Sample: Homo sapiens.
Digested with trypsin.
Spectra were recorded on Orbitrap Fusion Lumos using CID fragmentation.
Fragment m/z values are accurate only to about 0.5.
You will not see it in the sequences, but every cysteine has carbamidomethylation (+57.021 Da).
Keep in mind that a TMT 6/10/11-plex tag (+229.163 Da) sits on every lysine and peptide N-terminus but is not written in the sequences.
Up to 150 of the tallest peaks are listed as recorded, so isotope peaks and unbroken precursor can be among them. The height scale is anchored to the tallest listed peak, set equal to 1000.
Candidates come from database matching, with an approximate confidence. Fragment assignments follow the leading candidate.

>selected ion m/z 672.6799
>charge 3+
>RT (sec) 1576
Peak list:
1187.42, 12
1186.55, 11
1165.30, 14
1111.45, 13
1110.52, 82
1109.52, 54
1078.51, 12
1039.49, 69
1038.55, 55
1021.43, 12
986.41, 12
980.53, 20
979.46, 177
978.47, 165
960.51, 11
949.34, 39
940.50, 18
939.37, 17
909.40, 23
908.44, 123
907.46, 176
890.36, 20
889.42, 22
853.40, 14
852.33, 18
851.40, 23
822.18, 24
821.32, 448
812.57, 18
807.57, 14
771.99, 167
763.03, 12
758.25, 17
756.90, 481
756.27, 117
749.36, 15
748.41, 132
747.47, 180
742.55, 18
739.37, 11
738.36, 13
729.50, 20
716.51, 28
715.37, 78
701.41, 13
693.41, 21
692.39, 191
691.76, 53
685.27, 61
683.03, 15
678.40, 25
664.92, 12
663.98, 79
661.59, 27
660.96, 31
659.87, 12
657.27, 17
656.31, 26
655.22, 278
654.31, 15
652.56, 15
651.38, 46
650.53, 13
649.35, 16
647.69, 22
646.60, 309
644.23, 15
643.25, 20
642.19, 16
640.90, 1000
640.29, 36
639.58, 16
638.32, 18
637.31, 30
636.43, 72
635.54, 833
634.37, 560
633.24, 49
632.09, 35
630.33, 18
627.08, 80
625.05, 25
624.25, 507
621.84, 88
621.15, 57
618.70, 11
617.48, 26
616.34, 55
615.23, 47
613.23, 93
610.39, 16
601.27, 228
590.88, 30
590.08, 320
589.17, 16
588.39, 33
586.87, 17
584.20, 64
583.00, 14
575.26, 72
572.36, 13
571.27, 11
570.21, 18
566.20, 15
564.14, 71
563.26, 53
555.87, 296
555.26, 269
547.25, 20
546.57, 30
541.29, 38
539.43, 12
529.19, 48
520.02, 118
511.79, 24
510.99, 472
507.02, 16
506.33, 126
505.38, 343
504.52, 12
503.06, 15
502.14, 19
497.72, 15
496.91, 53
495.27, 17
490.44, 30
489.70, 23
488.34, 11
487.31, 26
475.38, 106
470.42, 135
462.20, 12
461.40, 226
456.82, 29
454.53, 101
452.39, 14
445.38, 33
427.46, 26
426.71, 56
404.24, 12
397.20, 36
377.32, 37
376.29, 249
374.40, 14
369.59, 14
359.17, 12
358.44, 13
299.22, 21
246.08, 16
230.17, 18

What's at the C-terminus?
Lysine, written K.

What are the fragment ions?
376.29 is y(1) | 505.38 is y(2) | 634.37 is y(3) | 747.47 is y(4) | 907.46 is y(5) | 454.53 is y(5)(2+) | 978.47 is y(6) | 470.42 is b(6)(2+) | 1038.55 is b(7) | 520.02 is b(7)(2+) | 1109.52 is b(8) | 555.26 is b(8)(2+) | 635.54 is b(9)(2+) | 756.27 is b(11)(2+) | 821.32 is b(12)(2+) | 487.31 is y(2)-H2O | 616.34 is y(3)-H2O | 729.50 is y(4)-H2O | 461.40 is b(6)-H2O(2+) | 510.99 is b(7)-H2O(2+) | 377.32 is y(1) M+1 | 488.34 is y(2)-H2O M+1 | 506.33 is y(2) M+1 | 617.48 is y(3)-H2O M+1 | 908.44 is y(5) M+1

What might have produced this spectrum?
HQDQNSVACIEEK
Est. probability: 0.99